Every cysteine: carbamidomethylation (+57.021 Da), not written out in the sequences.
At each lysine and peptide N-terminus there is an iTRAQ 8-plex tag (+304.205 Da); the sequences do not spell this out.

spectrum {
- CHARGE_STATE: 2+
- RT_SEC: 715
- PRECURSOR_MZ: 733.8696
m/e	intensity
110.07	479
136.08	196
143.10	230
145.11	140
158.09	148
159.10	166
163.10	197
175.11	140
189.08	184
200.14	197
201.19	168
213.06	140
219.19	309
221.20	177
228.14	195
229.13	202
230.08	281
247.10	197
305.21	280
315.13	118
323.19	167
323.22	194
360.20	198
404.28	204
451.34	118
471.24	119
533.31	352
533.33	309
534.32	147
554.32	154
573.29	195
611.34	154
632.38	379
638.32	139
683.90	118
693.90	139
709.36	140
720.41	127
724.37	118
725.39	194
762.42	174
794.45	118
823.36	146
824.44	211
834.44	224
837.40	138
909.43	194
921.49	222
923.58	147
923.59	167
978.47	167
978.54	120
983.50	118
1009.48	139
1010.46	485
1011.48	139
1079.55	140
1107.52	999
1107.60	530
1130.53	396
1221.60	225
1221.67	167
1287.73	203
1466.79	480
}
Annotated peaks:
mz,ion
247.10,y2
404.28,b1
533.33,b2
632.38,b3
834.44,b5
921.49,b6
230.08,y2-NH3
305.21,whole tag
Sequences that fit:
#1 VEVSDSGELNN - 65%
#2 other - 35%
Precursor neutral mass: 1465.725 Da

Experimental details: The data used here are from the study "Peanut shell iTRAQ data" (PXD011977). The biological source of the sample is Arachis hypogaea. The sample: run type: fraction series; material: shell; extract: high-pH reversed-phase peptide fraction; itraq channels: mixed treatment conditions. Peptides were produced with trypsin as the protease. For these measurements the instrument was TripleTOF 5600.